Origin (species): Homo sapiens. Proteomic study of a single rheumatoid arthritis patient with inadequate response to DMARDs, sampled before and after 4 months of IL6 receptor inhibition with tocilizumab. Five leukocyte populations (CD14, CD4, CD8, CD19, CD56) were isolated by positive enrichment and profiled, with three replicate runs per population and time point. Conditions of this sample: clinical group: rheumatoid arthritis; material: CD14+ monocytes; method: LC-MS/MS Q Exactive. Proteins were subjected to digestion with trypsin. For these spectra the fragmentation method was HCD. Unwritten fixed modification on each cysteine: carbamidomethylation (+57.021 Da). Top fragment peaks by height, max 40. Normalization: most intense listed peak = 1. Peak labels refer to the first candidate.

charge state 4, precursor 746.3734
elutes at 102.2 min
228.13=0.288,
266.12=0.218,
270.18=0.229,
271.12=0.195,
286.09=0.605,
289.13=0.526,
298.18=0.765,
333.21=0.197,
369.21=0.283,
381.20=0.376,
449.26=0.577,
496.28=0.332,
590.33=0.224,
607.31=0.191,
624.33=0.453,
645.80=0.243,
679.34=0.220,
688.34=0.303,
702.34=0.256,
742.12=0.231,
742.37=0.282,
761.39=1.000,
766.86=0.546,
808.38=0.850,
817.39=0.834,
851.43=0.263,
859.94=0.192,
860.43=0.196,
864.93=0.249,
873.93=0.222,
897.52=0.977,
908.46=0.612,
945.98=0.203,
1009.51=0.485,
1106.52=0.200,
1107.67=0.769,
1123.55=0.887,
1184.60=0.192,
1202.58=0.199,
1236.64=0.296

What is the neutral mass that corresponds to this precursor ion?
2981.464 Da, the result of (m/z minus 1.00728) times 4.

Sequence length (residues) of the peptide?
Residue count: 24.

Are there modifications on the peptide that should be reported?
Yes, namely acetylation on the N-terminus.

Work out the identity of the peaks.
333.21 -> y3 +SVK, 496.28 -> y4 +Y, 624.33 -> y5 +Q, 761.39 -> y6 +H, 381.20 -> y6++, 908.46 -> y7 +F, 1009.51 -> y8 +T, 1123.55 -> y9 +N, 1236.64 -> y10 +I, 645.80 -> b10++, 702.34 -> b11++ +I, 766.86 -> b12++ +E, 817.39 -> b13++ +T, 873.93 -> b14++ +I, 607.31 -> y5-NH3, 1106.52 -> y9-NH3, 286.09 -> b2-H2O, 808.38 -> b13-H2O++, 864.93 -> b14-H2O++, 742.12 -> precursor-NH3++++, 228.13 -> internal NI, 266.12 -> internal HQ, 289.13 -> internal CK, 742.37 -> precursor-NH3++++ isotope

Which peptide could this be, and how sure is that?
[Acetyl]-TCKMSQLERNIETIINTFHQYSVK
How sure: very high, 99%
Other possibilities: none found

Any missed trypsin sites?
2: after K3 and R9.

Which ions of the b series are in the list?
b10, b11, b12, b13 and b14.

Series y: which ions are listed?
y3, y4, y5, y6, y7, y8, y9 and y10.

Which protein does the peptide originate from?
Protein S100-A9 (S100A9, P06702), residues 2 to 25.